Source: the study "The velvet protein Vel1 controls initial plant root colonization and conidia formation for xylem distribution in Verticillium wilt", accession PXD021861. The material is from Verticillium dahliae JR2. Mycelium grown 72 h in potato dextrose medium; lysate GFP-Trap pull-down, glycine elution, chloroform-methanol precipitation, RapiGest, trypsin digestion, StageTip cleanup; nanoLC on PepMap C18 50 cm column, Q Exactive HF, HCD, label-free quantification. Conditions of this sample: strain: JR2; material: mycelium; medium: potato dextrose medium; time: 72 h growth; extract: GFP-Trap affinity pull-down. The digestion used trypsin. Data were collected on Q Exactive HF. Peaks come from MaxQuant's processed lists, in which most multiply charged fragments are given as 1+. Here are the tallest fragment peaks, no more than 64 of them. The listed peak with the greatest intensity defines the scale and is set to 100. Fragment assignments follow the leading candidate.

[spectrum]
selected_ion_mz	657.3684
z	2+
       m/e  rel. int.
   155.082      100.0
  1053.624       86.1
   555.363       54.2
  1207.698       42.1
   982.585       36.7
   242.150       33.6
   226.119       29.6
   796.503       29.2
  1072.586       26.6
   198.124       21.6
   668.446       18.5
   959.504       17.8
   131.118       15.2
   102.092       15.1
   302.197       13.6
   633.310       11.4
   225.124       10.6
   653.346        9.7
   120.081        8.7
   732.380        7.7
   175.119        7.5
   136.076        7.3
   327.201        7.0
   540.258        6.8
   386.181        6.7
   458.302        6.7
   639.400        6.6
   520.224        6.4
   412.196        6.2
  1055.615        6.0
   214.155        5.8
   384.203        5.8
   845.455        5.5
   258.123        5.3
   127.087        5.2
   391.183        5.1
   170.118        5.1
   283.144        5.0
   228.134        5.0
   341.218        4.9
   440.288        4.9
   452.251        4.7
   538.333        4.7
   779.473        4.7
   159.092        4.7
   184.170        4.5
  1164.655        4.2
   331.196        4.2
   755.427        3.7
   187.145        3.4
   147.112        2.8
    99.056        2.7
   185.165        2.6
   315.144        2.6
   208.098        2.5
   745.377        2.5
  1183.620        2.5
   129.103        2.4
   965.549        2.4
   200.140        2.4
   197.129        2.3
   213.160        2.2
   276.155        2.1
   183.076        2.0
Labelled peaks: {"y1": 147.11, "y2": 276.16, "y3": 391.18, "y4": 520.22, "y5": 633.31, "y6": 732.38, "y7": 845.46, "y8": 959.50, "y9": 1072.59, "b2": 242.15, "y1-H2O": 129.10, "y10-NH3": 1183.62, "b2-NH3": 225.12, "b4-NH3": 452.25, "a2": 214.16}
Top candidate: LQINLVIEDEK [0.99]
Calculated mass: 1312.7238 Da; Matched intensity: 18%; Cleavages seen: 9 of 10; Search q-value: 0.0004; Taxon: Verticillium dahliae; Order not shown by the fragments: L1-Q2